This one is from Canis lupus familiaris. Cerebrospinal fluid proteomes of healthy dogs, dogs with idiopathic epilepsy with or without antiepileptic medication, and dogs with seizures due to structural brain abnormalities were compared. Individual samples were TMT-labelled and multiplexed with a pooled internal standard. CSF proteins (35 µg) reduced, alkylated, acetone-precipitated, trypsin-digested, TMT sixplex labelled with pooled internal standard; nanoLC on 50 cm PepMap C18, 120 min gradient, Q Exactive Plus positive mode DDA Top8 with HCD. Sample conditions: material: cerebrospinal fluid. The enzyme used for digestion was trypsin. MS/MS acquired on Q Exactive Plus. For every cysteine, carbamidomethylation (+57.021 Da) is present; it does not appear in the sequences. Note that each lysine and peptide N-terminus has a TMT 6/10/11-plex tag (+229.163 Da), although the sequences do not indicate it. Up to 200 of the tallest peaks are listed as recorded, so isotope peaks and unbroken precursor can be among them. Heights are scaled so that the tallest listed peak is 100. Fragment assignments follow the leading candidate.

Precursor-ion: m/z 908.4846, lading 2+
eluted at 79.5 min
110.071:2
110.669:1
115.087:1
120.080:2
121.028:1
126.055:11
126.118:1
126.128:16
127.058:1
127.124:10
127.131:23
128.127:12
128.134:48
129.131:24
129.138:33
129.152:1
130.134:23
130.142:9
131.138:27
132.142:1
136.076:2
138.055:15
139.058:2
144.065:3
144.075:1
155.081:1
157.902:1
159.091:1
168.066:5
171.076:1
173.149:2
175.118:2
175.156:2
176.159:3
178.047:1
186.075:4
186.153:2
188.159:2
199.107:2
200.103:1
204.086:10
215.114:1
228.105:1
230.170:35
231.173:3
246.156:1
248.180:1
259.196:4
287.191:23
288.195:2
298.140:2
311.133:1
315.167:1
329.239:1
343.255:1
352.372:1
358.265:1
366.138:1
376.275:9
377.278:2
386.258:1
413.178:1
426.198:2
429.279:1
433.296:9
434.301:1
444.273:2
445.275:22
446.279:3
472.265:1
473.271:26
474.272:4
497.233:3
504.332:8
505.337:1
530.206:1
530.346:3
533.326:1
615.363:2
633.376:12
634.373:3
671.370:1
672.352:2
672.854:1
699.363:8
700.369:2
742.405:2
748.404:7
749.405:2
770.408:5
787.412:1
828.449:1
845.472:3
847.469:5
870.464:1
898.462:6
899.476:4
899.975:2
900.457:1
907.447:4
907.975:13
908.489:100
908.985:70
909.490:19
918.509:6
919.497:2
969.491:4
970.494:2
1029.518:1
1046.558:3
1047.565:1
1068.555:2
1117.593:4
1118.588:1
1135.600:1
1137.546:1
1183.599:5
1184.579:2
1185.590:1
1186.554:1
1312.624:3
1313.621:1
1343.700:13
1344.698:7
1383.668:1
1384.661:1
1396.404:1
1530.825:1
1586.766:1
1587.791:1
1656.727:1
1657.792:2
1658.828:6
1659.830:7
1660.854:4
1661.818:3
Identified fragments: 376.275 y1 +K, 433.296 y2 +G, 504.332 y3 +A, 633.376 y4 +E, 748.404 y5 +D, 847.469 y6 +V, 918.509 y7 +A, 1046.558 y8 +Q, 1117.593 y9 +A, 1343.700 y11 +PE, 672.352 y11++, 287.191 b1 +G, 473.271 b2 +W, 699.363 b4 +PE, 770.408 b5 +A, 898.462 b6 +Q, 969.491 b7 +A, 1068.555 b8 +V, 1183.599 b9 +D, 1312.624 b10 +E, 1383.668 b11 +A, 358.265 y1-H2O, 615.363 y4-H2O, 259.196 a1, 445.275 a2, 671.370 a4, 742.405 a5, 870.464 a6, 908.489 p++, 200.103 int(AQ), 298.140 int(PEA), 413.178 int(WPE), 426.198 int(PEAQ), 497.233 int(PEAQA), 159.091 Imm-W, 230.170 intact tag, 126.118 reporter, 126.128 reporter, 127.124 reporter, 127.131 reporter, 128.127 reporter, 128.134 reporter, 129.131 reporter, 129.138 reporter, 130.134 reporter, 130.142 reporter, 131.138 reporter, 132.142 reporter M+1, 231.173 intact tag M+1, 288.195 b1 M+1, 377.278 y1 M+1, 434.301 y2 M+1, 446.279 a2 M+1, 474.272 b2 M+1, 505.337 y3 M+1, 672.854 y11++ M+1, 700.369 b4 M+1, 749.405 y5 M+1, 908.985 p++ M+1, 909.490 p++ M+2, 970.494 b7 M+1, 1047.565 y8 M+1, 1118.588 y9 M+1, 1313.621 b10 M+1, 1344.698 y11 M+1, 1384.661 b11 M+1
Ranking:
* GWPEAQAVDEAGK	0.99
Modifications: only the fixed ones
Formula: C75[13C]8H128N18[15N]2O25
Mass error: -1.2 ppm
Matched intensity: 80%
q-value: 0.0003
Neutral mass: 1814.955 Da